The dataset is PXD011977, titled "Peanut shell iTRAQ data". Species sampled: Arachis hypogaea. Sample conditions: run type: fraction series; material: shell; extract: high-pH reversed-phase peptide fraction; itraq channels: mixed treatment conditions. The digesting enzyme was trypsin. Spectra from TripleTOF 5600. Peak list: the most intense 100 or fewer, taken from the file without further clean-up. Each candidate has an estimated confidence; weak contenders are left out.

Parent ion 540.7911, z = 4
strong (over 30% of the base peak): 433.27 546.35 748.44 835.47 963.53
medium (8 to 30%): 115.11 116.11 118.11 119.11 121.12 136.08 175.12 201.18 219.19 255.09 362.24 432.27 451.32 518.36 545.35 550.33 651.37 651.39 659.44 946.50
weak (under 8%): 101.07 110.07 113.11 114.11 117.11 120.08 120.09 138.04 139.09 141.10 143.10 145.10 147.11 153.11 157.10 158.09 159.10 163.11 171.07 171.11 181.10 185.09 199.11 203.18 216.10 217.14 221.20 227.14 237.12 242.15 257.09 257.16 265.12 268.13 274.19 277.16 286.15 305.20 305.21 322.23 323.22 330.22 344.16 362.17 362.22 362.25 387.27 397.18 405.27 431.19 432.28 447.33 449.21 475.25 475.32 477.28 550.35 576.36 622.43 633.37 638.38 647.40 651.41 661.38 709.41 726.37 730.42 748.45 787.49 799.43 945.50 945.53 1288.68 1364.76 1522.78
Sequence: (itraq8)-GIYAYGFERPSAIQQR (fairly confident, 90%)
Modified residues: an iTRAQ 8-plex tag on the N-terminus; Theoretical neutral mass: 2159.1430 Da; Intensity explained: 21%; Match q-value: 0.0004; Precursor neutral mass: 2159.135 Da; Order not shown by the fragments: G6-R9, P10-Q15
Fragment assignments:
101.07	imm Q
113.11	reporter
114.11	reporter
115.11	reporter
116.11	reporter
117.11	reporter
118.11	reporter
119.11	reporter
121.12	reporter
136.08	imm Y
158.09	y1-NH3
175.12	y1
286.15	y2-NH3
305.21	tag ion
362.24	b1
447.33	a2
475.32	b2
638.38	b3
709.41	b4
726.37	y12^2+
799.43	y7
1288.68	y11
1522.78	y13
Probably mixed in: (itraq8)-QIIQSPTYIVR/3 at m/z 541.32, with y2 274.19, y3 387.27, b2 546.35, y4 550.33, b3 659.44, b4 787.49, y7 835.47, y8 963.53